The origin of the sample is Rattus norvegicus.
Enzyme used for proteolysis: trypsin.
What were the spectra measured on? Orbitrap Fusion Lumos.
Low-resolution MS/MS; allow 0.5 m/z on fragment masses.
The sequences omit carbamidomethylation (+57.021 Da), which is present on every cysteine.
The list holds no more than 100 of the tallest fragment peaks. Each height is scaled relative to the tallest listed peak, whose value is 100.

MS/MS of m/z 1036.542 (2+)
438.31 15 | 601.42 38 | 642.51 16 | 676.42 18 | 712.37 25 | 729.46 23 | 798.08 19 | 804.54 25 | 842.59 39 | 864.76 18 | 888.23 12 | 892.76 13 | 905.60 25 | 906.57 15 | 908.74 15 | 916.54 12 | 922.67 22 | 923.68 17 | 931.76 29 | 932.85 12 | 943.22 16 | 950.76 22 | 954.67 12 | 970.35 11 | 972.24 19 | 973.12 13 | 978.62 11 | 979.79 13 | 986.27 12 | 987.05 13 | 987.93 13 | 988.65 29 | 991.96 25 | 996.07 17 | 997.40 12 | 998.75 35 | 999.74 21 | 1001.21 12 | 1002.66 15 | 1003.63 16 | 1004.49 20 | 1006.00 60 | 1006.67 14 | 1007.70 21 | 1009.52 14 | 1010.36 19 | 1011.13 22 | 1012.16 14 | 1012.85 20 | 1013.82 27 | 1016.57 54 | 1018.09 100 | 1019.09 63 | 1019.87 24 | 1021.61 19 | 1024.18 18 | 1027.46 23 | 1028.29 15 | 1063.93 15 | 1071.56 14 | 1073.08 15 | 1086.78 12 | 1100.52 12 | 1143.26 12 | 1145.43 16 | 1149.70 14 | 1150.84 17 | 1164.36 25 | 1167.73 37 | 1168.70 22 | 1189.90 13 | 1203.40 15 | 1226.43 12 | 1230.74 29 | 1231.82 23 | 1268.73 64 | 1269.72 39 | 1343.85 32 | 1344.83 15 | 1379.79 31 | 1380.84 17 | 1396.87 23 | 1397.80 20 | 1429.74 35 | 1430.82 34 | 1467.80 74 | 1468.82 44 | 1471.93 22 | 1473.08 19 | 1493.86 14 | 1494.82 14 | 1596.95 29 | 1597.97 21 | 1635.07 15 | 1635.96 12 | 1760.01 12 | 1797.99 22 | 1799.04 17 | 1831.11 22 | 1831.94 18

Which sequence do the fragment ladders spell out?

The neutral mass of the precursor (m/z 1036.542, 2+) is 2071.069 Da.

y series (read from the C-terminus; start 19.018, water plus a proton):
y? 438.31: +419.29 = a gap of unknown composition
y? 601.42: +163.11 = Y
y? 729.46: +128.04 = K/Q
y? 842.59: +113.13 = L/I
y? 1167.73: +325.14 = a gap of unknown composition
y? 1268.73: +101.00 = T
y? 1396.87: +128.14 = K/Q
y? 1467.80: +70.93 = A
y? 1596.95: +129.15 = E
y? 1760.01: +163.06 = Y
y? 1831.11: +71.10 = A
The last y ion falls 240.97 short of MH+, which corresponds to possibly K/Q + L/I (order not shown)

For the b series, read from the N-terminus and start from a proton (1.007):
b? 676.42: +675.41 = a gap of unknown composition
b? 804.54: +128.12 = K/Q
b? 905.60: +101.06 = T
b? 1230.74: +325.14 = a gap of unknown composition
b? 1343.85: +113.11 = L/I
b? 1471.93: +128.08 = K/Q
b? 1635.07: +163.14 = Y
b? 1797.99: +162.92 = Y
Delta (MH+ - H2O - last b): 256.08 = maybe K/Q + K/Q

Reading, N- to C-terminus: [240.97]AYEA(K/Q)T[325.14]L(K/Q)YY[256.08] (unresolved stretches are given as masses). Read L as L or I.

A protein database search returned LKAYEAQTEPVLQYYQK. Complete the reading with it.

240.97 Da is LK, whose residues add up to 241.179.
325.14 Da is EPV, whose residues add up to 325.164.
256.08 Da is QK, whose residues add up to 256.154.
Peptide mass: 2071.063 Da (calculated).

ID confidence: confident
Explained peaks: 438.31: y3 | 601.42: y4 | 676.42: b6 | 729.46: y5 | 804.54: b7 | 842.59: y6 | 905.60: b8 | 906.57: b8 M+1 | 1006.67: a9 | 1016.57: b9-H2O | 1021.61: y8-NH3 | 1149.70: y9-H2O | 1167.73: y9 | 1168.70: y9 M+1 | 1230.74: b11 | 1231.82: b11 M+1 | 1268.73: y10 | 1269.72: y10 M+1 | 1343.85: b12 | 1344.83: b12 M+1 | 1379.79: y11-NH3 | 1380.84: y11-NH3 M+1 | 1396.87: y11 | 1397.80: y11 M+1 | 1467.80: y12 | 1468.82: y12 M+1 | 1471.93: b13 | 1473.08: b13 M+1 | 1596.95: y13 | 1597.97: y13 M+1 | 1635.07: b14 | 1635.96: b14 M+1 | 1760.01: y14 | 1797.99: b15 | 1799.04: b15 M+1 | 1831.11: y15 | 1831.94: y15 M+1